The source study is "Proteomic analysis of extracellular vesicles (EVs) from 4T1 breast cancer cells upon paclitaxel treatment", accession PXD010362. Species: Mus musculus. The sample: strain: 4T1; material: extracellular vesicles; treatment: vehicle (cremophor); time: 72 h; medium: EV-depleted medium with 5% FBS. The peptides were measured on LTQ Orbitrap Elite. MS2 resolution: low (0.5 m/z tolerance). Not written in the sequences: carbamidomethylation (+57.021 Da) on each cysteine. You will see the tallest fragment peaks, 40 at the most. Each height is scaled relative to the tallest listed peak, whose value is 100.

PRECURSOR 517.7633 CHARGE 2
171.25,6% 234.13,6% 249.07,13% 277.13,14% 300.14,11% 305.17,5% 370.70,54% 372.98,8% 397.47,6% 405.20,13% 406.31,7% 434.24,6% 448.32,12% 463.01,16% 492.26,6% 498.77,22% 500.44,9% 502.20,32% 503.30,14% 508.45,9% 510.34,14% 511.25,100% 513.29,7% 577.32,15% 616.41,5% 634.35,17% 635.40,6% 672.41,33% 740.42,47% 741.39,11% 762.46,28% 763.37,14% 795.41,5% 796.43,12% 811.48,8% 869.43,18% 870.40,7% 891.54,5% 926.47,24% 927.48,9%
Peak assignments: y6 = 740.42; y6(2+) = 370.70; b2-18 = 277.13; b6-98 = 634.35; b7-98 = 762.46; y6 iso1 = 741.39; b7-98 iso1 = 763.37
Ranked matches:
#1 T[+79.9663]LPWGPKR 99%
Molecular formula: C45H72N13O13P
Monoisotopic mass: 1033.5110 Da
Error: +1.0 ppm
Share of listed intensity explained: 28%
Cleavages seen: 1 of 7
Protein: Vigilin (Hdlbp, Q8VDJ3)
Organism: Mus musculus
Precursor neutral mass: 1033.512 Da
Order not shown by the fragments: T1-L2, P3-R8